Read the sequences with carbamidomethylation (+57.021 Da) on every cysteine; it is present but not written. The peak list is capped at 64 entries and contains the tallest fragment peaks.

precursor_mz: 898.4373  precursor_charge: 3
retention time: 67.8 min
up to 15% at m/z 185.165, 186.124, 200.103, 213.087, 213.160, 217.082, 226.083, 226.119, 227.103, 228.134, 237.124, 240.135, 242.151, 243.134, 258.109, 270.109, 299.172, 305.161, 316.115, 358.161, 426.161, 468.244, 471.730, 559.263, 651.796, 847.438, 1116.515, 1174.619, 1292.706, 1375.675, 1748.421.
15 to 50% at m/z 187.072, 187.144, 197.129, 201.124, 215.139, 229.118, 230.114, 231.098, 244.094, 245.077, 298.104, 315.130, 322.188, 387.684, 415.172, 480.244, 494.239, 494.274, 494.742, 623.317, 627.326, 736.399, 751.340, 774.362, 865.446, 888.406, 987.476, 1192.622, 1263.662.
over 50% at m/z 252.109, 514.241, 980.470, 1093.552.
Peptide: [Carbamyl]-AHYVLM[Oxidation]NVEADQAVIDELETAFR
Match probability: 0.90
PTMs: carbamylation on the N-terminus and oxidation on M6
Formula: C117H181N31O40S
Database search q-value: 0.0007
Matched peaks: y9 = 1093.552, y8 = 980.470, b4 = 514.241, b2 = 252.109, b13^2 = 751.340, y10 = 1192.622, b3 = 415.172, int. DQ = 244.094, y7 = 865.446, int. ADQ = 315.130, b8 = 987.476, y4 = 494.274, y5 = 623.317, b5 = 627.326, b7 = 888.406, int. VE = 229.118, y11 = 1263.662, int. VE-CO = 201.124, y2 = 322.188, int. EAD-H2O = 298.104, int. DE = 245.077, b6^2 = 387.684, y6 = 736.399, b8^2+i = 494.742, b8^2 = 494.239, int. ET = 231.098, int. AD = 187.072, int. EL-CO = 215.139, b6 = 774.362, int. ET-H2O = 213.087, int. QA = 200.103, int. QAV = 299.172, int. EL = 243.134, int. EAD = 316.115, b9 = 1116.515, int. VL-CO = 185.165, y10-H2O = 1174.619, y2-NH3 = 305.161, int. IDE = 358.161, int. VL = 213.160, y7-H2O = 847.438, b11^2 = 651.796, int. DE-CO = 217.082

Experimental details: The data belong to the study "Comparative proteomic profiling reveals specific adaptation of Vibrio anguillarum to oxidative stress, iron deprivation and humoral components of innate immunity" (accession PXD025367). Sample species: Vibrio anguillarum. Cultures in LB with 2% salt (LBs20) at 25°C harvested at several OD600 values or grown in M9va with salmon serum; pellet and secretome separated, bead homogenization, TCA precipitation, trypsin digestion, nanoLC-MS/MS on Ultimate 3000 with Q Exactive. Proteolysis was carried out with trypsin. Tandem mass spectra were obtained on Q Exactive by means of HCD fragmentation.